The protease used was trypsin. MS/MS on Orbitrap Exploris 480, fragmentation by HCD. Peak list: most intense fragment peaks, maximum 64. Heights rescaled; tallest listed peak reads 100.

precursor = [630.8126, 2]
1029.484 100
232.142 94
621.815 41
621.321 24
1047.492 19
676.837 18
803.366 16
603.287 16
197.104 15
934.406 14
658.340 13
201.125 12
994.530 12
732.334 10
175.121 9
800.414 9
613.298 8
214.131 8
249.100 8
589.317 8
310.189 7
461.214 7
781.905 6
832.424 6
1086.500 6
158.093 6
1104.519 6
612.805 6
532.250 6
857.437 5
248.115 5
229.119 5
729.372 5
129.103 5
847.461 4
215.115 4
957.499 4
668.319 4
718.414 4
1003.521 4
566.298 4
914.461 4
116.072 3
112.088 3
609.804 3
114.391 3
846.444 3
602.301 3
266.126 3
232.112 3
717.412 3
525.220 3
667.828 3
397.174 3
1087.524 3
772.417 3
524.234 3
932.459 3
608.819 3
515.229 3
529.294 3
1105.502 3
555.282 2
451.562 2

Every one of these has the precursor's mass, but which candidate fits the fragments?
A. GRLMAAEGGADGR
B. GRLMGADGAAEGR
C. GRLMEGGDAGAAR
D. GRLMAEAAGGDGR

Candidate D: GRLMAEAAGGDGR.

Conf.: very strong, 99%
Peaks accounted for: y1 = 175.121; y2 = 232.142; y5 = 461.214; y6 = 532.250; y7 = 603.287; y8 = 732.334; y9 = 803.366; y10 = 934.406; y11 = 1047.492; y12++ = 602.301; b2 = 214.131; b5 = 529.294; b6 = 658.340; b7 = 729.372; b8 = 800.414; b9 = 857.437; b10 = 914.461; b11 = 1029.484; b12 = 1086.500; y1-NH3 = 158.093; y2-NH3 = 215.115; y6-NH3 = 515.229; b2-NH3 = 197.104; b3-NH3 = 310.189; a8 = 772.417; parent-H2O++ = 621.815; imm R-NH3 = 112.088